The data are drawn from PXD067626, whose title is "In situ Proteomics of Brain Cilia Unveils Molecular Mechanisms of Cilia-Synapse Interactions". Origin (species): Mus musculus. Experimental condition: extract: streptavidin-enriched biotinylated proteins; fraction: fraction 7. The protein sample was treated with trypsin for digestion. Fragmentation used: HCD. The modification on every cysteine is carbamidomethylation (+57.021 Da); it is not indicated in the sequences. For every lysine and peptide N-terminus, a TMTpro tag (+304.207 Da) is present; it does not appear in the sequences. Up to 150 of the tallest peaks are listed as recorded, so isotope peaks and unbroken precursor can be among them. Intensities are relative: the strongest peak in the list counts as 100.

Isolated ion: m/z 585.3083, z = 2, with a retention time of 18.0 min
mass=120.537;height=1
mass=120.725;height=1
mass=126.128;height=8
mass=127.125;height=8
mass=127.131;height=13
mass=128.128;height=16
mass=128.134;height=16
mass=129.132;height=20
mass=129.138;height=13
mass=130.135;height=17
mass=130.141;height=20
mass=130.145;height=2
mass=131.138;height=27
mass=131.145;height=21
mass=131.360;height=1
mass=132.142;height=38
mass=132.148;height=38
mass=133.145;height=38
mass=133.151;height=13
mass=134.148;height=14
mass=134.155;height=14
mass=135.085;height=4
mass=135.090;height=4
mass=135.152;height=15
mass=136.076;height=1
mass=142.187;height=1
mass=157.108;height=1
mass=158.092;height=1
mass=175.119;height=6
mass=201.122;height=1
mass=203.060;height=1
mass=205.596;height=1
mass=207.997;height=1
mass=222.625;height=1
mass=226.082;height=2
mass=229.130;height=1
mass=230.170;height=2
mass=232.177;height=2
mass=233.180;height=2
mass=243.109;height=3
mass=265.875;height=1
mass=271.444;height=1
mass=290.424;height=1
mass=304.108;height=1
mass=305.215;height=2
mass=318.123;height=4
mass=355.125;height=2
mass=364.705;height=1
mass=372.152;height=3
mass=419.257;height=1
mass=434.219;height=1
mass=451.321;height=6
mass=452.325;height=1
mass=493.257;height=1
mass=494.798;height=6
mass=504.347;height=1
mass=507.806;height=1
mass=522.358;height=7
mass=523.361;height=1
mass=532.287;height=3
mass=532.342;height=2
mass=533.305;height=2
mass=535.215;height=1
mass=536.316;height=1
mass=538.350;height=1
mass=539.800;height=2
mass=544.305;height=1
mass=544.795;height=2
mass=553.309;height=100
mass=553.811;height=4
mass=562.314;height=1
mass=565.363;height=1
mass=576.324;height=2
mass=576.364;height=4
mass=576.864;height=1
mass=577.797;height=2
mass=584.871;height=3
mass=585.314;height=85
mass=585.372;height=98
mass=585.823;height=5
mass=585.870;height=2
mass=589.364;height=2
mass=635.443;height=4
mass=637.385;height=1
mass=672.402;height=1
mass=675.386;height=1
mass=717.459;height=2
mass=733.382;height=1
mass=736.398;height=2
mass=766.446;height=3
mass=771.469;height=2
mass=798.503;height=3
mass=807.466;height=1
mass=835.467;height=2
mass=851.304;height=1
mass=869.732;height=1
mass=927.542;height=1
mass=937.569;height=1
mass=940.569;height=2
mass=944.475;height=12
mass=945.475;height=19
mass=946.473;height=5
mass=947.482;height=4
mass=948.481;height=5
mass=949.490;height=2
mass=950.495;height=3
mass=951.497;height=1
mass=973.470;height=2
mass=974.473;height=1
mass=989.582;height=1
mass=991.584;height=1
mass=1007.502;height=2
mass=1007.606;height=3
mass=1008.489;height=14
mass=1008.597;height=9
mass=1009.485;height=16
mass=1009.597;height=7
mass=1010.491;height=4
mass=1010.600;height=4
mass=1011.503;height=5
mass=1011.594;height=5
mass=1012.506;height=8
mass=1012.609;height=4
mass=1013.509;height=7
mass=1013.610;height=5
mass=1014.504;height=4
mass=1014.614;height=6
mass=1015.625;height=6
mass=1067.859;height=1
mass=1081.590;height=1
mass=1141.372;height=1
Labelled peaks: 175.119 y1; 434.219 y3; 419.257 b1; 532.342 b2; 589.364 b3; 736.398 b4; 835.467 b5; 157.108 y1-H2O; 158.092 y1-NH3; 318.123 y2-NH3; 672.402 b4-CH4SO; 771.469 b5-CH4SO; 504.347 a2; 553.309 prec-CH4SO++; 305.215 intact tag; 126.128 tag reporter; 127.125 tag reporter; 127.131 tag reporter; 128.128 tag reporter; 128.134 tag reporter; 129.132 tag reporter; 129.138 tag reporter; 130.135 tag reporter; 130.141 tag reporter; 130.145 tag reporter; 131.138 tag reporter; 131.145 tag reporter; 132.142 tag reporter; 132.148 tag reporter; 133.145 tag reporter; 133.151 tag reporter; 134.148 tag reporter; 134.155 tag reporter; 135.152 tag reporter; 553.811 prec-CH4SO++ M+1
Candidate sequences:
  NLGM[+15.9949]VCR, 90%
Formula: C41[13C]7H85N13[15N]2O14S2 | Theoretical neutral mass: 1168.6017 Da | Explained intensity: 51% | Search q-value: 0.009 | Protein match: WASH complex subunit 5 (Washc5, Q8C2E7) | Location: 1059-1065 | Organism: Mus musculus | Precursor neutral mass: 1168.602 Da | Residues the ladder does not order: none